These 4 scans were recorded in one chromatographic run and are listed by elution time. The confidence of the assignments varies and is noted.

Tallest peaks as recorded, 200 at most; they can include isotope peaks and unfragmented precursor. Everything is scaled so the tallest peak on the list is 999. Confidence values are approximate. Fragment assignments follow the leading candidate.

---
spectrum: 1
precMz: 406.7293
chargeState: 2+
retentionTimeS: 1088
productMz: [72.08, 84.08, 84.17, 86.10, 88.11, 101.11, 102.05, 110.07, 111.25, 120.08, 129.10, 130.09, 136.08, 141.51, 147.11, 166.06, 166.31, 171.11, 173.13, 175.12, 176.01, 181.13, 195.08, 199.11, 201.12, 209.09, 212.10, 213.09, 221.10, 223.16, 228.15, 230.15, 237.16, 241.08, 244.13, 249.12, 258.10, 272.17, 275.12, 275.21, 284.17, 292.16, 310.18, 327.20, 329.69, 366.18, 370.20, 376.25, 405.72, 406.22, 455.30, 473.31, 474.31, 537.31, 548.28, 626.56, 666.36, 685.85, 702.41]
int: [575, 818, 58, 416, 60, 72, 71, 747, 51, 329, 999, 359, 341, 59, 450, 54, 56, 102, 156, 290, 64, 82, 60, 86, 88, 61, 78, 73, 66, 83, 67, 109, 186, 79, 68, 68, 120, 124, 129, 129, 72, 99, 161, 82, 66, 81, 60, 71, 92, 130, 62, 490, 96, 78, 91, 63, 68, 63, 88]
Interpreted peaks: no assignments
Peptide matches: no peptide assigned

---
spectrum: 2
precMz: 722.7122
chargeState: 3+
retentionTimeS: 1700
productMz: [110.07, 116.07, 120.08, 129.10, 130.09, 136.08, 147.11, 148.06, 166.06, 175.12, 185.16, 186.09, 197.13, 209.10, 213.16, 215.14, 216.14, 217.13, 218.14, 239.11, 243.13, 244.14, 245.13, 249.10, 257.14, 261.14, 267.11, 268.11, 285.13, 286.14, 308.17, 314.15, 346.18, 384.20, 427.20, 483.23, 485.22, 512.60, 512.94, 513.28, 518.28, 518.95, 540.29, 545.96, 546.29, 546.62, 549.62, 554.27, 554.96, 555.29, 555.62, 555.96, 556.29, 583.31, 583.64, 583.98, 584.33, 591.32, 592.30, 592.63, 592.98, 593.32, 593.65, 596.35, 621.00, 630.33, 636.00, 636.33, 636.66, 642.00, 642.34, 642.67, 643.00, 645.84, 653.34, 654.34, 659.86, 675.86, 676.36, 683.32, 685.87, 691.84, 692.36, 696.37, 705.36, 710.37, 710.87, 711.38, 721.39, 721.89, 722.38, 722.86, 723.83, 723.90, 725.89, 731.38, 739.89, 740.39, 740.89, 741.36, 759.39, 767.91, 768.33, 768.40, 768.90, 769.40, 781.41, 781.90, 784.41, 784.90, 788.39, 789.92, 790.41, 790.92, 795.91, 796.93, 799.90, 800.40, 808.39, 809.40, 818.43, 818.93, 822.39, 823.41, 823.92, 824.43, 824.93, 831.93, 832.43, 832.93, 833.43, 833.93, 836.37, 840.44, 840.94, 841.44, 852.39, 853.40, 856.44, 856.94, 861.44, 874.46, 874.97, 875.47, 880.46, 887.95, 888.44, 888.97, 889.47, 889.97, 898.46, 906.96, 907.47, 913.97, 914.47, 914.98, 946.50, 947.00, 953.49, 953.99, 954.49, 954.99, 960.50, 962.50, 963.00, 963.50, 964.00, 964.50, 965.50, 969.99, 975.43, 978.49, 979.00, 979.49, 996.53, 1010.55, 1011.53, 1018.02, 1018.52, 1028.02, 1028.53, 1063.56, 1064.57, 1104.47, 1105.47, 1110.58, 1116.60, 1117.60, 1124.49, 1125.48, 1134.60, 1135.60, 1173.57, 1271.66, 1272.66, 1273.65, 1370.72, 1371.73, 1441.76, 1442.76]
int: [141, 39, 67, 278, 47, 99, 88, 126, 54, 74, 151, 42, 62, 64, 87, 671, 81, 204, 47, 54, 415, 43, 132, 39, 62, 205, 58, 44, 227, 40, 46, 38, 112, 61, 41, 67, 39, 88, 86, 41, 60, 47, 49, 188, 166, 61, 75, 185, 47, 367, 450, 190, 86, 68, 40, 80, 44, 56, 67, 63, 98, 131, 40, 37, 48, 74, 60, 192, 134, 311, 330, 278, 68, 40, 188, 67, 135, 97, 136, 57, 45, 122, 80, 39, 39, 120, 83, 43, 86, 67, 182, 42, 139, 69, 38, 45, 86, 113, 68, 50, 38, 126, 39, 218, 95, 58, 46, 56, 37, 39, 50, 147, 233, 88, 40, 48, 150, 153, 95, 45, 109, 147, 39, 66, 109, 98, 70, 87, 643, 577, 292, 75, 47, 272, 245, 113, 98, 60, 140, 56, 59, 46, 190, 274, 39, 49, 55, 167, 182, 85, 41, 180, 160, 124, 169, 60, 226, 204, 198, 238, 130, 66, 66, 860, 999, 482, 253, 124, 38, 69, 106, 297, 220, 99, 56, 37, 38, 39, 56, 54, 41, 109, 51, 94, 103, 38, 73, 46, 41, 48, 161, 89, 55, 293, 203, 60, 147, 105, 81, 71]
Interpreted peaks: no assignments
Peptide matches: unidentified

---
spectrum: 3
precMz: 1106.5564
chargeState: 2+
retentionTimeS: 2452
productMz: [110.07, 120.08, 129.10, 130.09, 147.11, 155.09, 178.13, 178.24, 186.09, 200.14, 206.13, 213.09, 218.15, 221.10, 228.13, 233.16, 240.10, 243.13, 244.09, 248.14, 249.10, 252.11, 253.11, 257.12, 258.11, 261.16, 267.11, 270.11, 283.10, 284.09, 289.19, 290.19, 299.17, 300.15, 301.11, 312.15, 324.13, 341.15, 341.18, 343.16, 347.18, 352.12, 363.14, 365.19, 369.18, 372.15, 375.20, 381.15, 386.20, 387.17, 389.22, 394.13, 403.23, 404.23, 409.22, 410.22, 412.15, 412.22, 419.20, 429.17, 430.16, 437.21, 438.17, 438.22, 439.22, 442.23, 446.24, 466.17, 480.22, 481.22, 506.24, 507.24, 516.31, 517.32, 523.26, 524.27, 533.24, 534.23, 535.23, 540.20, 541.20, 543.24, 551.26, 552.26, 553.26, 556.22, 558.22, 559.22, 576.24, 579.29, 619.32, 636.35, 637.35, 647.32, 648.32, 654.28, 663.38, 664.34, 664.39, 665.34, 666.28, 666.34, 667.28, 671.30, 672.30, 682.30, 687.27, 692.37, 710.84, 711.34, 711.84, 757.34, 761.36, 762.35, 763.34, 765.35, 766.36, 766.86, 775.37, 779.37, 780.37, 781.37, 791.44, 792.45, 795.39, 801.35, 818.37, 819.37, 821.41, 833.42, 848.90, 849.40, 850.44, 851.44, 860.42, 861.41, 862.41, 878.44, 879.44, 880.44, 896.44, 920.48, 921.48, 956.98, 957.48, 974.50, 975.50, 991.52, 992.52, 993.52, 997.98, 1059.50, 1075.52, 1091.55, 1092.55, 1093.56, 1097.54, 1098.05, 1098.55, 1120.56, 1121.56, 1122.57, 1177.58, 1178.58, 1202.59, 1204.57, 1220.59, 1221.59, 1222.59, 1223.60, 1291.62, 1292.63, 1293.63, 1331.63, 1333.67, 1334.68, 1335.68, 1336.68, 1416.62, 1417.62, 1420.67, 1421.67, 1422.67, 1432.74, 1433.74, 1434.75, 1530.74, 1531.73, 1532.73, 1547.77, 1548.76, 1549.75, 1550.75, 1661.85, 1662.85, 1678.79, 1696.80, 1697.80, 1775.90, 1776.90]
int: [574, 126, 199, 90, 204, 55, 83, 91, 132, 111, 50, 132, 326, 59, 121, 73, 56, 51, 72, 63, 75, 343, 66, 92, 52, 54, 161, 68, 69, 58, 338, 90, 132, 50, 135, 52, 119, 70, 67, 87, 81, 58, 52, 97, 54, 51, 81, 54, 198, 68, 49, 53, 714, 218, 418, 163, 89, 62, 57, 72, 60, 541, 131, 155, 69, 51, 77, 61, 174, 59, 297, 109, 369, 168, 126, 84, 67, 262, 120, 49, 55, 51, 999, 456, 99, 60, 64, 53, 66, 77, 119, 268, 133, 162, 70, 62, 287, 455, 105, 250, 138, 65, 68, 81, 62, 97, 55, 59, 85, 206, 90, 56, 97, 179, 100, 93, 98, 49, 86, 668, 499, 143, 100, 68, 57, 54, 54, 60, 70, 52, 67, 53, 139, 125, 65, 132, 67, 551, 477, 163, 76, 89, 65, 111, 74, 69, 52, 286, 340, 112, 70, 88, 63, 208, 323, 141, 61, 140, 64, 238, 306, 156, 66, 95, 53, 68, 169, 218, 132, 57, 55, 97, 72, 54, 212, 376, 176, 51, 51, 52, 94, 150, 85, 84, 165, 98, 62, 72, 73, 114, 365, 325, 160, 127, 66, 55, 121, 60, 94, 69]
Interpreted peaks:
147.11 → y1
218.15 → y2
289.19 → y3
403.23 → y4
516.31 → y5
663.38 → y6
791.44 → y7
920.48 → y8
1091.55 → y10
1220.59 → y11
1333.67 → y12
1432.74 → y13
1547.77 → y14
300.15 → b3
437.21 → b4
551.26 → b5
664.34 → b6
779.37 → b7
878.44 → b8
991.52 → b9
1120.56 → b10
1177.58 → b11
1291.62 → b12
1420.67 → b13
710.84 → b13^2+
129.10 → y1-H2O
130.09 → y1-NH3
200.14 → y2-H2O
386.20 → y4-NH3
1202.59 → y11-H2O
419.20 → b4-H2O
533.24 → b5-H2O
534.23 → b5-NH3
647.32 → b6-NH3
761.36 → b7-H2O
762.35 → b7-NH3
860.42 → b8-H2O
861.41 → b8-NH3
766.36 → b14-NH3^2+
896.44 → b16-NH3^2+
409.22 → a4
523.26 → a5
636.35 → a6
850.44 → a8
1097.54 → precursor-NH3^2+
186.09 → int. NA
228.13 → int. NI
233.16 → int. FI-CO
240.10 → int. EQ-H2O
243.13 → int. LE
244.09 → int. NE
249.10 → int. EH-H2O
252.11 → int. HN
257.12 → int. NAA
258.11 → int. EQ
261.16 → int. FI
267.11 → int. EH
283.10 → int. EGN-H2O
299.17 → int. INA
301.11 → int. EGN
324.13 → int. GEH
343.16 → int. NID
363.14 → int. EHN-H2O
365.19 → int. HNI
372.15 → int. NEQ
375.20 → int. FIN
381.15 → int. EHN
389.22 → int. QFI
429.17 → int. GNEQ
430.16 → int. EGNE
438.17 → int. GEHN
442.23 → int. NIDV
446.24 → int. FINA
480.22 → int. HNID
110.07 → Imm-H
120.08 → Imm-F
253.11 → int. HN isotope
290.19 → y3 isotope
404.23 → y4 isotope
410.22 → a4 isotope
438.22 → b4 isotope
439.22 → b4 2nd isotope
481.22 → int. HNID isotope
517.32 → y5 isotope
524.27 → a5 isotope
535.23 → b5-NH3 isotope
552.26 → b5 isotope
553.26 → b5 2nd isotope
637.35 → a6 isotope
648.32 → b6-NH3 isotope
664.39 → y6 isotope
665.34 → b6 isotope
666.34 → b6 2nd isotope
711.34 → b13^2+ isotope
711.84 → b13^2+ 2nd isotope
763.34 → b7-NH3 isotope
766.86 → b14-NH3^2+ isotope
780.37 → b7 isotope
781.37 → b7 2nd isotope
792.45 → y7 isotope
851.44 → a8 isotope
862.41 → b8-NH3 isotope
879.44 → b8 isotope
880.44 → b8 2nd isotope
921.48 → y8 isotope
992.52 → b9 isotope
993.52 → b9 2nd isotope
1092.55 → y10 isotope
1093.56 → y10 2nd isotope
1098.05 → precursor-NH3^2+ isotope
1098.55 → precursor-NH3^2+ 2nd isotope
1121.56 → b10 isotope
1122.57 → b10 2nd isotope
1178.58 → b11 isotope
1221.59 → y11 isotope
1222.59 → y11 2nd isotope
1223.60 → y11 3rd isotope
1292.63 → b12 isotope
1293.63 → b12 2nd isotope
1334.68 → y12 isotope
1335.68 → y12 2nd isotope
1336.68 → y12 3rd isotope
1421.67 → b13 isotope
1422.67 → b13 2nd isotope
1433.74 → y13 isotope
1434.75 → y13 2nd isotope
1548.76 → y14 isotope
Peptide matches:
#1 LGEHNIDVLEGNEQFINAAK at M+1 | 0.90
Mods: none
Chemical formula: C96H151N27O33
Order not fixed by the main ion series: L1-E3

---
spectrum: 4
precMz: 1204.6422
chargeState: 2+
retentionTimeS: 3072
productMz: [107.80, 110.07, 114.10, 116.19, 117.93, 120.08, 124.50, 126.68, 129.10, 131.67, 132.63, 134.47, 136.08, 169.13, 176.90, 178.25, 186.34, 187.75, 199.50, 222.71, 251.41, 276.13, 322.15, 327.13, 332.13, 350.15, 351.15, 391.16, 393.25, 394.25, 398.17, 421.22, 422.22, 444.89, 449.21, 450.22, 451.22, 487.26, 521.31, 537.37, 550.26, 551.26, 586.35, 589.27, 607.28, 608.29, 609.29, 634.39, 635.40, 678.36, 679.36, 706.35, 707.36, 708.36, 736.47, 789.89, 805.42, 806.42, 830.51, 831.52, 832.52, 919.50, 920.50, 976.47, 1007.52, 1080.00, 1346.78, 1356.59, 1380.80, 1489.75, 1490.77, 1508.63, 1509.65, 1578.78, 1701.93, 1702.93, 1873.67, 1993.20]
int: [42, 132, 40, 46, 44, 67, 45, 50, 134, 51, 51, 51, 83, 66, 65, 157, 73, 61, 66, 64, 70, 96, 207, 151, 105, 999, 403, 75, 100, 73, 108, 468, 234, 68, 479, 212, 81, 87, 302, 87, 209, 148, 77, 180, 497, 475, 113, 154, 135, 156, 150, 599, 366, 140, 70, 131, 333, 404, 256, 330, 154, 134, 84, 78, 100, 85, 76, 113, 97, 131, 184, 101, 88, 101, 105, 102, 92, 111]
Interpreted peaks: no assignments
Peptide matches: unidentified

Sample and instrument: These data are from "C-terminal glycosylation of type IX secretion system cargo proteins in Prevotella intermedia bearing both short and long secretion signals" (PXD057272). Species: Prevotella intermedia ATCC 25611 = DSM 20706. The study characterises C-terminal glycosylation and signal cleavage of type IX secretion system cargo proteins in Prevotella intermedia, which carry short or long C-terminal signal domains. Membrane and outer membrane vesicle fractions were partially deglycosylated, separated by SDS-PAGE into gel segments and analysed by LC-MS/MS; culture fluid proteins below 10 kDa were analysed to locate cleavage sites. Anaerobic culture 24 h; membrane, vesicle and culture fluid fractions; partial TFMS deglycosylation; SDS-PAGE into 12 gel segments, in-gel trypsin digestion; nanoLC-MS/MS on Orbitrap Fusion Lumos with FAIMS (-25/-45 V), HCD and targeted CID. Experimental condition: strain: ATCC 25611; medium: brain-heart infusion and tryptic soy broth with hemin, vitamin K and cysteine; time: 24 h growth. Proteins were digested with trypsin. MS/MS acquired on Orbitrap Fusion Lumos.